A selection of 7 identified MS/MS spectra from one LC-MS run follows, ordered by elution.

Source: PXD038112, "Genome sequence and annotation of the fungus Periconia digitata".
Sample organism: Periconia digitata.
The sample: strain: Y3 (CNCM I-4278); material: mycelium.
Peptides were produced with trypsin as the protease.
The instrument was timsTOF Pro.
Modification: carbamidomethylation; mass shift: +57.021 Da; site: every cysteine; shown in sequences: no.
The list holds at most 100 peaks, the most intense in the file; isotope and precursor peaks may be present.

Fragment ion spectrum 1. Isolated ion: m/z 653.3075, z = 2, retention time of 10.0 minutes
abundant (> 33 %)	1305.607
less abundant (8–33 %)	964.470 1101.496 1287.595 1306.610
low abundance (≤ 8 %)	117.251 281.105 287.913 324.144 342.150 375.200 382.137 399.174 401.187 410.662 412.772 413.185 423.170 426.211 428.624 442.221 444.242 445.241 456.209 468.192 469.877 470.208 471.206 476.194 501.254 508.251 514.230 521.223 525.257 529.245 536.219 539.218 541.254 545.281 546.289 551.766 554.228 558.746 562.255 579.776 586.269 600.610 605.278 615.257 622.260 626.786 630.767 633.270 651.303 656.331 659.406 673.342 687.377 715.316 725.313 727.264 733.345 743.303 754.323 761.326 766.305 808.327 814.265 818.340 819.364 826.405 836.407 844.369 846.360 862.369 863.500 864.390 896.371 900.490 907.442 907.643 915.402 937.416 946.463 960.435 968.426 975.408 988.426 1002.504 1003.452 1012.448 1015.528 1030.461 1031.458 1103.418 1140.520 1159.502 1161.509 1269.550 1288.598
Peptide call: FGHGAYQTPAEK (confidence 99%)
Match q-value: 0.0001; From protein: Large ribosomal subunit protein uL3 (PDIGIT_LOCUS4578, A0A9W4XGY6)
Identified fragments:
| m/z | ion |
|---|---|
| 444.242 | y4 |
| 545.281 | y5 |
| 673.342 | y6 |
| 836.407 | y7 |
| 907.442 | y8 |
| 964.470 | y9 |
| 579.776 | y11++ |
| 342.150 | b3 |
| 399.174 | b4 |
| 470.208 | b5 |
| 633.270 | b6 |
| 761.326 | b7 |
| 862.369 | b8 |
| 1030.461 | b10 |
| 1159.502 | b11 |
| 819.364 | y7-NH3 |
| 946.463 | y9-H2O |
| 1140.520 | y11-H2O |
| 324.144 | b3-H2O |
| 615.257 | b6-H2O |
| 743.303 | b7-H2O |
| 844.369 | b8-H2O |
| 423.170 | b8-NH3++ |
| 1012.448 | b10-H2O |
| 605.278 | a6 |
| 1305.607 | precursor |
| 445.241 | y4 13C |
| 1306.610 | precursor 13C |

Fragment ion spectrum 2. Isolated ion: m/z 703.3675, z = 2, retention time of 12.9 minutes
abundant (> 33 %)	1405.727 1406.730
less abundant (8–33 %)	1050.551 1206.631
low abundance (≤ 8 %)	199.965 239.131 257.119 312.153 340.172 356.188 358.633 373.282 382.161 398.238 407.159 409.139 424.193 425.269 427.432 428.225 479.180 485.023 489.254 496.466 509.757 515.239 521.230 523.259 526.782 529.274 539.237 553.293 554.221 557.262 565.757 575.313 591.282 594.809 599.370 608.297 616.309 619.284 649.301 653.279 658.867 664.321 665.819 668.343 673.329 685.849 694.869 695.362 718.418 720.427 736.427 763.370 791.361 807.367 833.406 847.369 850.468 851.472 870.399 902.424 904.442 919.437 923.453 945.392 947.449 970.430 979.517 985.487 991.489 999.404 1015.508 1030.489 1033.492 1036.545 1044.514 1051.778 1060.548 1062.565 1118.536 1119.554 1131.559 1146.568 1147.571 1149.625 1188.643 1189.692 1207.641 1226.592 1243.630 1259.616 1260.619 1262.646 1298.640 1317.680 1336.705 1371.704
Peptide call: AQGVAENHPELIK (confidence 99%)
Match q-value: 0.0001; From protein: Uncharacterized protein (PDIGIT_LOCUS6468, A0A9W4UCD8)
Identified fragments:
| m/z | ion |
|---|---|
| 373.282 | y3 |
| 599.370 | y5 |
| 736.427 | y6 |
| 850.468 | y7 |
| 979.517 | y8 |
| 1050.551 | y9 |
| 1149.625 | y10 |
| 575.313 | y10++ |
| 1206.631 | y11 |
| 257.119 | b3 |
| 356.188 | b4 |
| 807.367 | b8 |
| 1146.568 | b11 |
| 1259.616 | b12 |
| 718.418 | y6-H2O |
| 1188.643 | y11-H2O |
| 594.809 | y11-H2O++ |
| 1317.680 | y12-NH3 |
| 539.237 | b6-NH3 |
| 653.279 | b7-NH3 |
| 694.869 | precursor-NH3++ |
| 1405.727 | precursor |
| 851.472 | y7 13C |
| 1147.571 | b11 13C |
| 1207.641 | y11 13C |
| 1260.619 | b12 13C |
| 1406.730 | precursor 13C |

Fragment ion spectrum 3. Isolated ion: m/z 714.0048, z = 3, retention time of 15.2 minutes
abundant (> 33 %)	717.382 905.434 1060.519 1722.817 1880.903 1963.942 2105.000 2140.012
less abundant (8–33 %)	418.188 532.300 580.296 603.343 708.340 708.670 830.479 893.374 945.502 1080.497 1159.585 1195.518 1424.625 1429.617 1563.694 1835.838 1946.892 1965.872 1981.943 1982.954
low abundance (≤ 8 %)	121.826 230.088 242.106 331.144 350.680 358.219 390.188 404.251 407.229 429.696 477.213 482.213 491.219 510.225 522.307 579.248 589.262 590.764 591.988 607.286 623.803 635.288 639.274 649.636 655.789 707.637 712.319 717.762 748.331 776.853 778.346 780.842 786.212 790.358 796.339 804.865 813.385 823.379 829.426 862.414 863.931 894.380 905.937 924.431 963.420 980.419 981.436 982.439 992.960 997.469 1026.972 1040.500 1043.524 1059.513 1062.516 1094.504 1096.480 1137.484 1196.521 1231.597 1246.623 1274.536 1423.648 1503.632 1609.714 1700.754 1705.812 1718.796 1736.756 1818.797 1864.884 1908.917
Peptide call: ASTASPGHNASVDDLNAQVASK (confidence 99%)
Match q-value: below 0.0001; From protein: M protein repeat protein (PDIGIT_LOCUS5350, A0A9W4XHY7)
Identified fragments:
| m/z | ion |
|---|---|
| 404.251 | y4 |
| 532.300 | y5 |
| 603.343 | y6 |
| 717.382 | y7 |
| 830.479 | y8 |
| 945.502 | y9 |
| 1060.519 | y10 |
| 1159.585 | y11 |
| 580.296 | y11++ |
| 1246.623 | y12 |
| 623.803 | y12++ |
| 813.385 | y16++ |
| 1722.817 | y17 |
| 905.434 | y18++ |
| 1880.903 | y19 |
| 1981.943 | y20 |
| 418.188 | b5 |
| 823.379 | b9 |
| 981.436 | b11 |
| 491.219 | b11++ |
| 1080.497 | b12 |
| 1195.518 | b13 |
| 655.789 | b14++ |
| 1423.648 | b15 |
| 712.319 | b15++ |
| 804.865 | b17++ |
| 1736.756 | b18 |
| 1835.838 | b19 |
| 997.469 | b21++ |
| 350.680 | y7-NH3++ |
| 407.229 | y8-NH3++ |
| 1705.812 | y17-NH3 |
| 1963.942 | y20-H2O |
| 963.420 | b11-H2O |
| 482.213 | b11-H2O++ |
| 1062.516 | b12-H2O |
| 589.262 | b13-H2O++ |
| 796.339 | b17-NH3++ |
| 1718.796 | b18-H2O |
| 1818.797 | b19-NH3 |
| 708.340 | precursor-NH3+++ |
| 2140.012 | precursor |
| 708.670 | precursor-NH3+++ 13C |
| 905.937 | y18++ 13C |
| 982.439 | b11 13C |
| 1196.521 | b13 13C |
| 1982.954 | y20 13C |

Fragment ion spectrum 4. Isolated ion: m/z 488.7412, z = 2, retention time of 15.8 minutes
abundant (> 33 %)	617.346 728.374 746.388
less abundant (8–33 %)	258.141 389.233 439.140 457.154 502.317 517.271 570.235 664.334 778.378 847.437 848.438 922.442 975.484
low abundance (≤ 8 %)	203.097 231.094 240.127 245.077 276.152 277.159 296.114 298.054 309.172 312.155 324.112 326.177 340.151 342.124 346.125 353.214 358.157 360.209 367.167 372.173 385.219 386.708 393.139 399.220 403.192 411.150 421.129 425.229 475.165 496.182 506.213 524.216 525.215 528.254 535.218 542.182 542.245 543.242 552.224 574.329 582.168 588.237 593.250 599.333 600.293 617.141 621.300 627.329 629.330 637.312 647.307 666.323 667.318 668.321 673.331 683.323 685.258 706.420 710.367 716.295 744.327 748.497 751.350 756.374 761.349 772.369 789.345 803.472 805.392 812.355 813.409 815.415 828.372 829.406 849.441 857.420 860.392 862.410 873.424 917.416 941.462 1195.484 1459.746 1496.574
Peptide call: ETEDLLEK (confidence 99%)
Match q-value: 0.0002; From protein: NADH dehydrogenase [ubiquinone] 1 beta subcomplex subunit 9 (PDIGIT_LOCUS12071, A0A9W4UMY6)
Identified fragments:
| m/z | ion |
|---|---|
| 276.152 | y2 |
| 389.233 | y3 |
| 502.317 | y4 |
| 617.346 | y5 |
| 309.172 | y5++ |
| 746.388 | y6 |
| 847.437 | y7 |
| 231.094 | b2 |
| 475.165 | b4 |
| 588.237 | b5 |
| 258.141 | y2-H2O |
| 599.333 | y5-H2O |
| 728.374 | y6-H2O |
| 829.406 | y7-H2O |
| 342.124 | b3-H2O |
| 457.154 | b4-H2O |
| 570.235 | b5-H2O |
| 683.323 | b6-H2O |
| 812.355 | b7-H2O |
| 203.097 | a2 |
| 358.157 | internal-EDL |
| 848.438 | y7 13C |
| 849.441 | y7 13C2 |

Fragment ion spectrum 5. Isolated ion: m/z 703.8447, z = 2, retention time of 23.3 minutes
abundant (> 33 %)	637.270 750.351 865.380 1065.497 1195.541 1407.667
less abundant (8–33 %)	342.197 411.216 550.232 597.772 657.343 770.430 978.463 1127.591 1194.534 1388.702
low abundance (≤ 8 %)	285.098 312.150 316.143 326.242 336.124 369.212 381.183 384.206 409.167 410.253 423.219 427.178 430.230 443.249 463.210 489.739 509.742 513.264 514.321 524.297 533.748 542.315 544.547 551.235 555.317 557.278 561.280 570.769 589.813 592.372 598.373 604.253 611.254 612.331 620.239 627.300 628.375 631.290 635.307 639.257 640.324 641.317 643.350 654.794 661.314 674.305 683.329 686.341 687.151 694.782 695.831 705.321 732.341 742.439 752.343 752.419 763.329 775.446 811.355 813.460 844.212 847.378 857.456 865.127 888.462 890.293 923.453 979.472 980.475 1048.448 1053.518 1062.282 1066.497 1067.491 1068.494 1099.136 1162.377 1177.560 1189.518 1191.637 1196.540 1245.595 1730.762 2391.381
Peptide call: VIESLDISSQCR (confidence 99%)
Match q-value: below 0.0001; From protein: Uncharacterized protein (PDIGIT_LOCUS12442, A0A9W4XP91)
Identified fragments:
| m/z | ion |
|---|---|
| 463.210 | y3 |
| 550.232 | y4 |
| 637.270 | y5 |
| 750.351 | y6 |
| 865.380 | y7 |
| 978.463 | y8 |
| 489.739 | y8++ |
| 1065.497 | y9 |
| 1194.534 | y10 |
| 597.772 | y10++ |
| 342.197 | b3 |
| 542.315 | b5 |
| 657.343 | b6 |
| 770.430 | b7 |
| 857.456 | b8 |
| 620.239 | y5-NH3 |
| 732.341 | y6-H2O |
| 847.378 | y7-H2O |
| 411.216 | b4-H2O |
| 752.419 | b7-H2O |
| 514.321 | a5 |
| 443.249 | internal-IESL |
| 551.235 | y4 13C |
| 979.472 | y8 13C |
| 980.475 | y8 13C2 |
| 1066.497 | y9 13C |
| 1067.491 | y9 13C2 |
| 1068.494 | y9 13C3 |

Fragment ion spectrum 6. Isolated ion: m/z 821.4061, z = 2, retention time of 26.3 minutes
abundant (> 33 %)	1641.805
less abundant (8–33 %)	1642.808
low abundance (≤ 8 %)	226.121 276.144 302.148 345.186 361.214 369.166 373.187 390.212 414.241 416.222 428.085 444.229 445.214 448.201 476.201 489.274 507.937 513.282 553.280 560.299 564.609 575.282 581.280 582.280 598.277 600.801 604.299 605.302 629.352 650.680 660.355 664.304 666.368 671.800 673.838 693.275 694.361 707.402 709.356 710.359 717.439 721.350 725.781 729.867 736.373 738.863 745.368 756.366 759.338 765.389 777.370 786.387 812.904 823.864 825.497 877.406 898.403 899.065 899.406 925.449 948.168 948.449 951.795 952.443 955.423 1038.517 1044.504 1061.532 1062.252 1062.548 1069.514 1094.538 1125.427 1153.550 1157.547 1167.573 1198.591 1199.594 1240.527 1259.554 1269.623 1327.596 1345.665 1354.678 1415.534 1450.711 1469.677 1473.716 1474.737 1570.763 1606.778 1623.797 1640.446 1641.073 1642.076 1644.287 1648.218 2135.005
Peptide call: APGFAHLACIDQVSR (confidence 90%)
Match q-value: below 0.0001; From protein: NADH-quinone oxidoreductase subunit D domain-containing protein (PDIGIT_LOCUS1800, A0A9W4XQC2)
Identified fragments:
| m/z | ion |
|---|---|
| 361.214 | y3 |
| 489.274 | y4 |
| 604.299 | y5 |
| 877.406 | y7 |
| 948.449 | y8 |
| 1061.532 | y9 |
| 1198.591 | y10 |
| 1269.623 | y11 |
| 1473.716 | y13 |
| 1570.763 | y14 |
| 373.187 | b4 |
| 581.280 | b6 |
| 694.361 | b7 |
| 1038.517 | b10 |
| 1044.504 | y9-NH3 |
| 777.370 | y14-NH3++ |
| 553.280 | a6 |
| 666.368 | a7 |
| 1641.805 | precursor |
| 582.280 | b6 13C |
| 605.302 | y5 13C |
| 1199.594 | y10 13C |
| 1642.808 | precursor 13C |
Probable second peptide in the scan: MAICVLGDQHDIDR (2+), giving b7 745.368, y10 1167.573, b11 1240.527, y11 1327.596

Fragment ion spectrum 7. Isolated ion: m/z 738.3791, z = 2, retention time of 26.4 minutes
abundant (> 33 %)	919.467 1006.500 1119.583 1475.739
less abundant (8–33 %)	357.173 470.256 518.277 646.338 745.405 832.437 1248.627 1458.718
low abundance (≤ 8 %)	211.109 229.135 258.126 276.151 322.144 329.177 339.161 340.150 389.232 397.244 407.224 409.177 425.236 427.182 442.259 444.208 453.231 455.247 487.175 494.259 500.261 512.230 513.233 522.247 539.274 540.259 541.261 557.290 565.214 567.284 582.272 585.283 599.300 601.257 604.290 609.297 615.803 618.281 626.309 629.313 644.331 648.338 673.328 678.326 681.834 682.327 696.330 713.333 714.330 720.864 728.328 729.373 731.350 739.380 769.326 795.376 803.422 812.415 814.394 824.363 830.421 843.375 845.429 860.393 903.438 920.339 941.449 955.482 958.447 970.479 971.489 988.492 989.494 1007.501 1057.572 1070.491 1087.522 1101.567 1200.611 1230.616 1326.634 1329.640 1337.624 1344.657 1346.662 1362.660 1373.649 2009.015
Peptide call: LNELSSSVQELEK (confidence 99%)
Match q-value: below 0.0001; From protein: MICOS complex subunit MIC60 (PDIGIT_LOCUS9221, A0A9W4UI49)
Identified fragments:
| m/z | ion |
|---|---|
| 276.151 | y2 |
| 389.232 | y3 |
| 518.277 | y4 |
| 646.338 | y5 |
| 745.405 | y6 |
| 832.437 | y7 |
| 919.467 | y8 |
| 1006.500 | y9 |
| 1119.583 | y10 |
| 1248.627 | y11 |
| 1362.660 | y12 |
| 681.834 | y12++ |
| 357.173 | b3 |
| 470.256 | b4 |
| 557.290 | b5 |
| 644.331 | b6 |
| 731.350 | b7 |
| 830.421 | b8 |
| 1087.522 | b10 |
| 1200.611 | b11 |
| 1329.640 | b12 |
| 500.261 | y4-H2O |
| 629.313 | y5-NH3 |
| 988.492 | y9-H2O |
| 1101.567 | y10-H2O |
| 1230.616 | y11-H2O |
| 615.803 | y11-H2O++ |
| 1344.657 | y12-H2O |
| 673.328 | y12-NH3++ |
| 211.109 | b2-NH3 |
| 339.161 | b3-H2O |
| 340.150 | b3-NH3 |
| 453.231 | b4-NH3 |
| 539.274 | b5-H2O |
| 540.259 | b5-NH3 |
| 626.309 | b6-H2O |
| 713.333 | b7-H2O |
| 714.330 | b7-NH3 |
| 812.415 | b8-H2O |
| 941.449 | b9-NH3 |
| 1070.491 | b10-NH3 |
| 329.177 | a3 |
| 729.373 | precursor-H2O++ |
| 444.208 | internal-NELS |
| 989.494 | y9-H2O 13C |
| 1007.501 | y9 13C |